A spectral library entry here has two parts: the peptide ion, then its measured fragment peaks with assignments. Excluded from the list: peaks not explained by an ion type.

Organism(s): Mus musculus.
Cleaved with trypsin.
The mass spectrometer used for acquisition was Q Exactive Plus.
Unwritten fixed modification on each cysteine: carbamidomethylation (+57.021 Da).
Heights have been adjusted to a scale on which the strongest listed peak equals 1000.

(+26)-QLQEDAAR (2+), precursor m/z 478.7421
{84.045, 506}[immonium E-18] {86.097, 960}[immonium L/I]
{88.040, 92}[immonium D] {101.071, 496}[immonium Q]
{102.055, 292}[immonium E] {112.087, 138}[immonium R-17]
{127.087, 647}[a1] {155.081, 160}[b1]
{158.092, 94}[y1-17] {175.119, 803}[y1]
{240.170, 884}[a2] {246.155, 168}[y2]
{251.139, 183}[b2-17] {268.165, 497}[b2]
{317.193, 621}[y3] {336.158, 115}[y6-18^2]
{379.197, 136}[b3-17] {432.219, 513}[y4]
{543.251, 154}[y5-18] {561.261, 998}[y5]
{671.307, 189}[y6-18] {672.294, 695}[y6-17]
{689.320, 1000}[y6] {802.401, 125}[y7]
Match confidence: 90%

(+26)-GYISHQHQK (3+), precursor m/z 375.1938
{84.045, 367}[b1] {84.081, 935}[immonium K-17]
{86.097, 308}[immonium L/I] {101.071, 203}[immonium Q]
{110.071, 1000}[immonium H] {129.102, 892}[y1-18]
{130.086, 342}[y1-17] {147.112, 319}[y1]
{257.160, 55}[y2-18] {258.144, 73}[y2-17]
{332.194, 119}[a3] {382.696, 79}[y6^2]
{394.219, 133}[y3-18] {425.204, 187}[b7^2]
{489.232, 37}[b8^2] {712.341, 49}[b6]
{849.400, 73}[b7]
Match confidence: 90%